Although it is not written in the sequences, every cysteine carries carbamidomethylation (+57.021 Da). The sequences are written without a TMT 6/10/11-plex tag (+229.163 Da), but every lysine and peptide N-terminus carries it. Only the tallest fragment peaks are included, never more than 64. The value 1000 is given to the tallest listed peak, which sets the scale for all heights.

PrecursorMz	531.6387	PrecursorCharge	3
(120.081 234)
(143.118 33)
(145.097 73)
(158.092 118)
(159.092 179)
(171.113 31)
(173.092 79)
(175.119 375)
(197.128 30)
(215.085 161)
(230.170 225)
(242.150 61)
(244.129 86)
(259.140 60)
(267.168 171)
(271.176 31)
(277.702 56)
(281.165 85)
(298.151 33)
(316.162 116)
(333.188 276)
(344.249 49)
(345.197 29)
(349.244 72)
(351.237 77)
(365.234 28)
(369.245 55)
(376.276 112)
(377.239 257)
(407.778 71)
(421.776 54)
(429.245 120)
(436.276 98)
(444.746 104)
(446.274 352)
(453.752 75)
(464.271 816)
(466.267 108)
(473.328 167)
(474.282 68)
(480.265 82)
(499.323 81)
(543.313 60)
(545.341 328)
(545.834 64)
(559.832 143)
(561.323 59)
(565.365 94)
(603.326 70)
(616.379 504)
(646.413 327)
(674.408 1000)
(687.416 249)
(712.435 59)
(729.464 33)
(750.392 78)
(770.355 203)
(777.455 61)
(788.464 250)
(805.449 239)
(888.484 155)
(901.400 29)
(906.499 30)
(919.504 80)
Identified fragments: y(1) +R (175.119), y(3) +GT (333.188), y(4) +L (446.274), y(5) +V (545.341), y(6) +A (616.379), y(7) +A (687.416), y(8) +T (788.464), y(9) +M (919.504), b(1) +F (377.239), b(2) +S (464.271), b(3) +P (561.323), b(4) +L (674.408), b(5) +M (805.449), b(6) +T (906.499), y(1)-NH3 (158.092), y(2)-NH3 (259.140), y(3)-NH3 (316.162), y(4)-NH3 (429.245), b(3)-H2O (543.313), b(6)-H2O (888.484), a(1) (349.244), a(2) (436.276), a(4) (646.413), a(5) (777.455), int(AV-CO) (143.118), int(TA-CO) (145.097), int(AV) (171.113), int(TA) (173.092), int(AAV) (242.150), int(TAA) (244.129), F immonium (120.081), intact tag (230.170)
Interpretation: FSPLMTAAVLGTR (prob. 99%)
Modifications: only the fixed ones; Monoisotopic mass: 1591.8959 Da; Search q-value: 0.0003; From protein: Pyridoxal-dependent decarboxylase domain-containing protein 1 (PDXDC1, Q6P996); Position in protein: 459-471; Organism: Homo sapiens; Neutral mass: 1591.894 Da; Stretches of unproven order: G11-T12
Probable co-eluting peptide: RPVFIFEWLR (3+), giving y(3) (474.282), y(4) (603.326), b(4) (729.464), y(5) (750.392)

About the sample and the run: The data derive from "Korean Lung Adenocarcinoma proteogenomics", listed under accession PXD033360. Taxonomy: Homo sapiens. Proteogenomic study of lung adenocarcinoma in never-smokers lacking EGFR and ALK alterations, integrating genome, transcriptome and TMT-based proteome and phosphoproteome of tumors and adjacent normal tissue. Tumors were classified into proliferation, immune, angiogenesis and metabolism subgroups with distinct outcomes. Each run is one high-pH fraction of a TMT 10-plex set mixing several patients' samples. Sample details: material: lung tissue; clinical group: never-smoker lung adenocarcinoma without EGFR or ALK alteration; extract: tryptic peptides, high-pH reversed-phase fraction, global proteome; fraction: 6. Peptides were produced with trypsin as the protease. MS/MS on Q Exactive, fragmentation by HCD.